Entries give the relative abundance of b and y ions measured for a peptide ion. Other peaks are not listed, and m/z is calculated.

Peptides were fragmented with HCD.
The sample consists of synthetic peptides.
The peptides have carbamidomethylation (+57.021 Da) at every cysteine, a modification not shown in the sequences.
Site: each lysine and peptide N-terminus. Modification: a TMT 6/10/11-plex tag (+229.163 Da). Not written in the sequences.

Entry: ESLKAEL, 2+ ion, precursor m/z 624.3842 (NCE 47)
[132.102,2%] = y1
[359.213,82%] = b1
[446.245,100%] = b2
[458.797,14%] = b4++
[494.316,5%] = b5++
[558.837,4%] = b6++
[559.329,44%] = b3
[689.440,15%] = y4
[802.524,9%] = y5
[889.556,6%] = y6

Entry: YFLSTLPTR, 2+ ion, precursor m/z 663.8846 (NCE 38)
[175.119,100%] = y1
[276.167,4%] = y2
[373.219,43%] = y3
[393.234,81%] = b1
[394.237,12%] = y7++
[486.303,17%] = y4
[540.302,61%] = b2
[587.351,11%] = y5
[653.386,37%] = b3
[674.383,30%] = y6
[740.418,36%] = b4
[787.467,27%] = y7
[841.466,58%] = b5
[934.536,54%] = y8
[954.550,30%] = b6
[1152.650,8%] = b8

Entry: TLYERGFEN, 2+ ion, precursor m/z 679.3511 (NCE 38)
[133.061,37%] = y1
[262.103,14%] = y2
[331.218,72%] = b1
[444.302,56%] = b2
[446.758,47%] = b5++
[475.269,7%] = b6++
[548.803,16%] = b7++
[607.365,53%] = b3
[613.324,100%] = b8++
[736.408,70%] = b4
[751.337,9%] = y6
[914.400,23%] = y7
[1027.484,26%] = y8

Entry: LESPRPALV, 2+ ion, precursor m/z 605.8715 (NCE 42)
[118.086,4%] = y1
[231.170,35%] = y2
[302.207,3%] = y3
[326.711,1%] = y6++
[343.254,51%] = b1
[399.260,38%] = y4
[406.745,57%] = b5++
[455.271,5%] = b6++
[472.297,78%] = b2
[490.790,12%] = b7++
[547.332,8%] = b8++
[555.361,4%] = y5
[559.329,100%] = b3
[652.414,26%] = y6
[739.446,42%] = y7
[812.483,3%] = b5
[868.489,22%] = y8
[909.536,2%] = b6
[980.573,1%] = b7